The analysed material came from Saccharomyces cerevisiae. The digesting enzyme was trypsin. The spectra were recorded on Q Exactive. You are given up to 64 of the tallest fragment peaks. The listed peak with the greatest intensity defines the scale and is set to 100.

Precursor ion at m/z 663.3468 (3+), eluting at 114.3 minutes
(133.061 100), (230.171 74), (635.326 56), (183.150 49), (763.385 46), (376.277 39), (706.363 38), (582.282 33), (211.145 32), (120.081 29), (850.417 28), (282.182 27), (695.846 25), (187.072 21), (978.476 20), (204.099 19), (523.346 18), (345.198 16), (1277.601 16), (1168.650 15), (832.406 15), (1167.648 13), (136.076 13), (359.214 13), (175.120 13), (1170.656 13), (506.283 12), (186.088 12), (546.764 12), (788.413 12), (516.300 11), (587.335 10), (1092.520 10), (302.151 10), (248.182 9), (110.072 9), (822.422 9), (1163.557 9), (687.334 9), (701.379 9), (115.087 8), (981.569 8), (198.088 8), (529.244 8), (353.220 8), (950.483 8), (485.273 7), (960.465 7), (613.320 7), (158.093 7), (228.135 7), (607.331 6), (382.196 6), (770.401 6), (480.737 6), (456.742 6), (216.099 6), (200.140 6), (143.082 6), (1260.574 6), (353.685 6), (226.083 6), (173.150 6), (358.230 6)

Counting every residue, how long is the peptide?
It contains 17 residues.

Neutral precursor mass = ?
1987.019 Da, calculated as (m/z − 1.00728) × 3.

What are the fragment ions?
m/z 133.06: y1
m/z 204.10: y2
m/z 485.27: y5
m/z 359.21: b1
m/z 506.28: b2
m/z 635.33: b3
m/z 706.36: b4
m/z 763.39: b5
m/z 850.42: b6
m/z 978.48: b7
m/z 1092.52: b8
m/z 1163.56: b9
m/z 1277.60: b10
m/z 186.09: y2-H2O
m/z 187.07: y2-NH3
m/z 832.41: b6-H2O
m/z 960.47: b7-H2O
m/z 1260.57: b10-NH3
m/z 607.33: a3
m/z 822.42: a6
m/z 950.48: a7
m/z 115.09: internal AA-CO
m/z 143.08: internal AA
m/z 183.15: internal LP-CO
m/z 198.09: internal SQ-H2O
m/z 200.14: internal NL-CO
m/z 211.15: internal LP
m/z 216.10: internal SQ
m/z 228.14: internal NL
m/z 282.18: internal PIA
m/z 353.22: internal PIAA
m/z 120.08: imm(F)
m/z 230.17: intact tag

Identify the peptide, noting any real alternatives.
(tmt)-EFEAGSQNANLLPIAAN (confident)

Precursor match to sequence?
Calculation gives m/z 663.3477, hence an error of -1.4 ppm.

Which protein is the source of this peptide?
Glutamine--fructose-6-phosphate aminotransferase [isomerizing] (GFA1, P14742), residues 248 to 264.